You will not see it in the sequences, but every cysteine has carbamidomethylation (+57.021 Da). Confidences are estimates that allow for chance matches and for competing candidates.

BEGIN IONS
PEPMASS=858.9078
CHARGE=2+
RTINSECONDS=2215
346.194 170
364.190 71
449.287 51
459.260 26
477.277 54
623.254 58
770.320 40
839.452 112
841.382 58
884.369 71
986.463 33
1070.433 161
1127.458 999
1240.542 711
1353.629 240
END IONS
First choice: YSIIIGGENFGCGSSR
Probability correct: 90%
Modifications: only the fixed ones; Elemental formula: C73H113N21O25S; Theoretical neutral mass: 1715.7937 Da; Precursor mass error: +4.3 ppm; Bonds covered: 7 of 15; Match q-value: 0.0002; Neutral mass: 1715.801 Da; Stretches of unproven order: Y1-I3, G7-E8, G11-R16
Matched peaks:
b3 364.190
b4-H2O 459.260
b4 477.277
y6 623.254
y7 770.320
y8 884.369
y10 1070.433
y11 1127.458
y12 1240.542
y13 1353.629

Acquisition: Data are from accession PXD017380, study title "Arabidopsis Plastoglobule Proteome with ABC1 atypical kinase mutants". This sample is of Arabidopsis thaliana origin. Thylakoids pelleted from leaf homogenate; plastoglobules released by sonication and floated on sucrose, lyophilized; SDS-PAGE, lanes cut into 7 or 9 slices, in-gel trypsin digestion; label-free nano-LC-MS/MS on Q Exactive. Conditions of this sample: strain: Col-0; time: 2.5 weeks growth; medium: soil, 16 hour photoperiod. Proteins were proteolysed with trypsin. Instrument used: Q Exactive.